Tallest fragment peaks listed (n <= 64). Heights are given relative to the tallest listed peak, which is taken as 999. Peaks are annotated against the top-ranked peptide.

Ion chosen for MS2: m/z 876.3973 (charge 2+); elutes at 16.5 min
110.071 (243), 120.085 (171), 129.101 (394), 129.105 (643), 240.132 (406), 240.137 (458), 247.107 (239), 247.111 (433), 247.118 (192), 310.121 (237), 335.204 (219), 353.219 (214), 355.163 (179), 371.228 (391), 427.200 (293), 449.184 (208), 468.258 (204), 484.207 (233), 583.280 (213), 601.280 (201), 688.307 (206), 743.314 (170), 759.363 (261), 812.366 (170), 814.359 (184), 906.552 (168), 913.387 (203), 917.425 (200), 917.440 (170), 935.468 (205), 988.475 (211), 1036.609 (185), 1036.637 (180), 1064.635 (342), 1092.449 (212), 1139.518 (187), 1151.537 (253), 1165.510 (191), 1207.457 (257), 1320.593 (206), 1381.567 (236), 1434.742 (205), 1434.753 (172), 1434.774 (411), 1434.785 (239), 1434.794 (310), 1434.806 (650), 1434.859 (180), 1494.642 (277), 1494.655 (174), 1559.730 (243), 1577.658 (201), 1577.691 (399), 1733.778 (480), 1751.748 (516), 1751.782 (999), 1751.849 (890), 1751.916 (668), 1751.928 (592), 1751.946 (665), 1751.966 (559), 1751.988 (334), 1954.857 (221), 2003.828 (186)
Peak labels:
- y4, 427.200
- y5 +G, 484.207
- y9, 917.425
- y13, 1381.567
- y14 +L, 1494.655
- b3 +EKL, 371.228
- b5 +DD, 601.280
- b14, 1577.691
- y8-H2O, 812.366
- b2-H2O, 240.132
- b3-H2O, 353.219
- b5-H2O, 583.280
- prec, 1751.782
- imm(H), 110.071
Interpretation: EKLDDYASAFQGHDVG
Posterior probability: 0.90
Share of listed intensity explained: 22%
Organism: Homo sapiens
Neutral mass: 1750.780 Da
Order not fixed by the main ion series: E1-K2, Y6-A7, S8-Q11, H13-D14, V15-G16

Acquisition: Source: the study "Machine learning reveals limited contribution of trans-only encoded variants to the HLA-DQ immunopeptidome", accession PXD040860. Derived from Homo sapiens. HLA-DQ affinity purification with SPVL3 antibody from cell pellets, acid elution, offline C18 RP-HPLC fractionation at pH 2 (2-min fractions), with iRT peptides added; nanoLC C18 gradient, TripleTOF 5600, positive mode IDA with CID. Conditions of this sample: run type: fraction series; strain: IHW09090; material: HLA-homozygous B lymphoblastoid cells; medium: RPMI with 15% fetal bovine serum and sodium pyruvate; extract: HLA-DQ-bound peptides (SPVL3 antibody affinity eluate); fraction: RP-HPLC fraction 20. Peptides analyzed as is, no protease digest. For these measurements the instrument was TripleTOF 5600.